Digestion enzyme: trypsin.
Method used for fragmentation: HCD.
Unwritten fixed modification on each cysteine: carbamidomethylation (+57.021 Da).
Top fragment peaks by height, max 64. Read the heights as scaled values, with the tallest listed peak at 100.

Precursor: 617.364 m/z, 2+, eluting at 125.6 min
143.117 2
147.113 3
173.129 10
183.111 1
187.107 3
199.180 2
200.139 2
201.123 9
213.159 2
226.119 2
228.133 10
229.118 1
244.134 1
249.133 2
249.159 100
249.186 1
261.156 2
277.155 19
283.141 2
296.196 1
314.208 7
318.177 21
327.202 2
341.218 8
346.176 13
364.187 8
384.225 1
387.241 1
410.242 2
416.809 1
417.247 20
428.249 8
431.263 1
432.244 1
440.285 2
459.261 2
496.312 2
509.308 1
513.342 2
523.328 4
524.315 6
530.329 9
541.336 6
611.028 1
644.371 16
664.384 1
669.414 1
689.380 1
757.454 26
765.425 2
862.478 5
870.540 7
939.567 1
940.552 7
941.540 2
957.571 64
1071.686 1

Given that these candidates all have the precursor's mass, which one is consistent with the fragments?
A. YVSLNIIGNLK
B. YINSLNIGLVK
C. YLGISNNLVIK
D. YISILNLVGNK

YISILNLVGNK, choice D. Matched fragment ions of the b and y series: 2 for A, 3 for B, 3 for C and 11 for D.

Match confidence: firm, 99%
Peak identities: y1 147.113, y2 261.156, y3 318.177, y4 417.247, y5 530.329, y6 644.371, y7 757.454, y8 870.540, y9 957.571, b2 277.155, b3 364.187, y9-H2O 939.567, y9-NH3 940.552, b3-H2O 346.176, b4-H2O 459.261, a2 249.159, internal-IS-CO 173.129, internal-IS-H2O 183.111, internal-LN-CO 200.139, internal-IS 201.123, internal-LV 213.159, internal-LN 228.133, internal-ISI-H2O 296.196, internal-ISI 314.208, internal-NLV 327.202, internal-ILN 341.218, internal-NLVG 384.225, internal-SILN 428.249, internal-LNLV 440.285